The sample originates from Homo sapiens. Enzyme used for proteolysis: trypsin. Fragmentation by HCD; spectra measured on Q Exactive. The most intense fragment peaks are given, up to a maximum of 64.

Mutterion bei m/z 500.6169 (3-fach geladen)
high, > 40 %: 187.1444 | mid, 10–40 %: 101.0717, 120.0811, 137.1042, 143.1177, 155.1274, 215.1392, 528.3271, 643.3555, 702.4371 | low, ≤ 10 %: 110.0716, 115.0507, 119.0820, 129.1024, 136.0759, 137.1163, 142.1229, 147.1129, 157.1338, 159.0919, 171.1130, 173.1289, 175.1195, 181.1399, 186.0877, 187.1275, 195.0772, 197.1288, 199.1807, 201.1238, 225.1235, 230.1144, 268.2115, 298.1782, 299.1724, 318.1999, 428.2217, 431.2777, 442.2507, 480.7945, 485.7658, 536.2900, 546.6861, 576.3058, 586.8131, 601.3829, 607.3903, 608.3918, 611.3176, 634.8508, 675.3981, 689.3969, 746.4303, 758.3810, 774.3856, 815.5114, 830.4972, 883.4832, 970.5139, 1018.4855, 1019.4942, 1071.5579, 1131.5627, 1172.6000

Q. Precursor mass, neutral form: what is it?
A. Subtract 1.00728 from the m/z and multiply the result by 3: 1498.829 Da.

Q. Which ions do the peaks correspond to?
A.
y1 +K[Label:13C(6)15N(2)] 155.1274
y2 +I 268.2115
y3 +Y 431.2777
y4 +P 528.3271
y5 +F 675.3981
y6 +A 746.4303
y7 +H 883.4832
y7++ 442.2507
y8 +S 970.5139
y8++ 485.7658
y9 +T 1071.5579
y9++ 536.2900
y10++ +T 586.8131
y11++ +L 643.3555
b2 +TI 215.1392
y1-H2O 137.1163
y11-NH3++ 634.8508
b2-H2O 197.1288
a2 187.1444
immonium H 110.0716
immonium F 120.0811
immonium Y 136.0759

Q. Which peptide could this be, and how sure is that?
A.
  TILTTSHAFPYIK[Label:13C(6)15N(2)]	firm

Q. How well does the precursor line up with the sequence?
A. The theoretical m/z is 500.6164, which gives an error of +0.9 ppm.

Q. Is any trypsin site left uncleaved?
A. No.